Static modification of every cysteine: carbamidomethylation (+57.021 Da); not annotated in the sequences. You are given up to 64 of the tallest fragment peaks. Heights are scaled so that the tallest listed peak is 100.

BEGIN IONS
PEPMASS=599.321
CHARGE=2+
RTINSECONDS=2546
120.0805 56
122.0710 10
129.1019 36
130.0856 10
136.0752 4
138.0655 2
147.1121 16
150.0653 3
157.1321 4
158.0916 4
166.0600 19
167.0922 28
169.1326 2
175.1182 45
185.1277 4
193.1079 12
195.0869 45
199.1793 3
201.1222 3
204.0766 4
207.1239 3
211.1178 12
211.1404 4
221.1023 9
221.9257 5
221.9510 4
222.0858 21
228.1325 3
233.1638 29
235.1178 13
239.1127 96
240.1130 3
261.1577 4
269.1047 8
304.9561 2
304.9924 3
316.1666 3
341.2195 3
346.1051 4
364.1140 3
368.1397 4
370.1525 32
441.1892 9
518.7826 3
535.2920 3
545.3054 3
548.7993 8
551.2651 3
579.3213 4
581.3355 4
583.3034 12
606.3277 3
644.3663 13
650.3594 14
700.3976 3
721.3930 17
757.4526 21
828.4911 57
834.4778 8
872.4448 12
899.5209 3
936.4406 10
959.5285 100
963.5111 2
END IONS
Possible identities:
1) THMALVQLER - 0.99
Modifications: none; Formula: C51H88N16O15S; Calculated monoisotopic mass: 1196.6336 Da; Explained intensity: 49%; Cleavages seen: 7 of 9; Source protein: NAD-dependent protein deacylase sirtuin-6 (Sirt6, P59941); Location: 94-103
Fragment annotation: AL-CO internal = 157.1321 | y1-NH3 = 158.0916 | y1 = 175.1182 | AL internal = 185.1277 | a2 = 211.1178 | b2-H2O = 221.1023 | VQ internal = 228.1325 | b2 = 239.1127 | HM internal = 269.1047 | MAL internal = 316.1666 | LVQ internal = 341.2195 | b3 = 370.1525 | b4 = 441.1892 | y4 = 545.3054 | y9++ = 548.7993 | y5 = 644.3663 | y6 = 757.4526 | y7 = 828.4911 | y8 = 959.5285

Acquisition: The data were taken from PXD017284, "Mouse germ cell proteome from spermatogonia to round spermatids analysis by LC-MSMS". The specimen is from Mus musculus. Sample conditions: material: male germ cells; fraction: fraction 3. enzyme=trypsin. Peptides were fragmented with HCD and the spectra were recorded on Q Exactive HF.